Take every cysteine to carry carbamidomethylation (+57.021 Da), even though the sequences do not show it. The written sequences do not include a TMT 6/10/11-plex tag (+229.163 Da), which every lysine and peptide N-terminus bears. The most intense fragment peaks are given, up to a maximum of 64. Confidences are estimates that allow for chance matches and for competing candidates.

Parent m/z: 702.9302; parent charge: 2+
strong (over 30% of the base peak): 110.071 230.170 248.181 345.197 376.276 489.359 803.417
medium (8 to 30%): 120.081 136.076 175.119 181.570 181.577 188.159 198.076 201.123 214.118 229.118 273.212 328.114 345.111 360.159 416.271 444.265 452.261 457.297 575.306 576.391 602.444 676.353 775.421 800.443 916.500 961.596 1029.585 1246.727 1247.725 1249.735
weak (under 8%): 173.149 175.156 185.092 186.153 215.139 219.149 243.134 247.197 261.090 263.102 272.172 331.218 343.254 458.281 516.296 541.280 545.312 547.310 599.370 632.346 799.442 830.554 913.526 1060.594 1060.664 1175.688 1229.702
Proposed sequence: DVMEVILK (very high)
PTMs: only the fixed ones | Formula: C58[13C]8H115N11[15N]2O17S | Calculated mass: 1403.8464 Da | Error: -0.4 ppm | Share of listed intensity explained: 46% | Backbone bonds with an ion: 6 of 7 | Organism: Mus musculus
Peak annotations: y1 at 376.276 | y2 at 489.359 | y3 at 602.444 | y5 at 830.554 | y6 at 961.596 | y7 at 1060.664 | b1 at 345.197 | b2 at 444.265 | b3 at 575.306 | b5 at 803.417 | b6 at 916.500 | b7 at 1029.585 | a2 at 416.271 | a3 at 547.310 | a5 at 775.421 | VME internal at 360.159 | cleaved tag at 230.170

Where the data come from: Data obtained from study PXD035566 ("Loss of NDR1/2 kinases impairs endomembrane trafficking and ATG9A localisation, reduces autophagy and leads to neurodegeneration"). Organism of origin: Mus musculus. Proteins were proteolysed with trypsin. Fragment spectra were generated by HCD and measured on Orbitrap Eclipse.